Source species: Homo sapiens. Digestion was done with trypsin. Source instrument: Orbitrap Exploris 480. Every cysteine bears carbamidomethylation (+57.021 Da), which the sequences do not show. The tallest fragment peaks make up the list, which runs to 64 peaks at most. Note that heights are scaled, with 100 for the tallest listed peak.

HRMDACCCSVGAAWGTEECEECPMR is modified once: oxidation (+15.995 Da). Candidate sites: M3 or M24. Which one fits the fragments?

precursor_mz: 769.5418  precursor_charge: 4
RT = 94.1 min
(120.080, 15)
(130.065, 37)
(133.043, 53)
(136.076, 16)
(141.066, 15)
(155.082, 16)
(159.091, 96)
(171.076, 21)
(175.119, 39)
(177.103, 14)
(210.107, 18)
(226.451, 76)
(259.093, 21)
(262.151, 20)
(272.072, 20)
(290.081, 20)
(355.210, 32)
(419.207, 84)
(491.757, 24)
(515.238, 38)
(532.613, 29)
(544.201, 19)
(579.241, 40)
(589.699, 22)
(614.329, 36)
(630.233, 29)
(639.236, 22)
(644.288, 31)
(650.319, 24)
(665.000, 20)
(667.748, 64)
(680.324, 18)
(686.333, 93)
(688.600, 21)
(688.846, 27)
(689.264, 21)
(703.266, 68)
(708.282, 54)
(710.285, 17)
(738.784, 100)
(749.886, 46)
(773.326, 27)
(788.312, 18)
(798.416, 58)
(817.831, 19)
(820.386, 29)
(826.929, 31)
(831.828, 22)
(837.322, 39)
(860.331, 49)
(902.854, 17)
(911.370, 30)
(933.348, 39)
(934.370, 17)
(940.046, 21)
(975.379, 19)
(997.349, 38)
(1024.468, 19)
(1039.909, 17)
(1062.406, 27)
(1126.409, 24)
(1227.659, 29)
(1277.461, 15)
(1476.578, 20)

The ion evidence from y3 at 419.207, b12^2 at 703.266 and b13^2 at 738.784 matches a modified M24 and not a modification on M3. The location is M24: HRMDACCCSVGAAWGTEECEECPM[Oxidation]R.

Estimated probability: 99%
Matched peaks:
| m/z | ion |
|---|---|
| 738.784 | b13^2 |
| 159.091 | imm. W |
| 419.207 | y3 |
| 703.266 | b12^2 |
| 667.748 | b11^2 |
| 708.282 | y5 |
| 133.043 | imm. C(cam) |
| 860.331 | b15^2 |
| 579.241 | y4 |
| 837.322 | y6 |
| 175.119 | y1 |
| 997.349 | y7 |
| 515.238 | y4-CH4SO |
| 355.210 | y3-CH4SO |
| 630.233 | b10-H2O^2 |
| 1062.406 | y8-CH4SO |
| 773.326 | y6-CH4SO |
| 1126.409 | y8 |
| 831.828 | b14^2 |
| 589.699 | b9^2 |
| 639.236 | b10^2 |
| 259.093 | int(EE) |
| 1476.578 | b13 |
| 290.081 | int(EC) |
| 272.072 | int(EC-H2O) |
| 975.379 | b17^2 |
| 210.107 | y3^2 |
| 1039.909 | b18^2 |
| 1277.461 | b10 |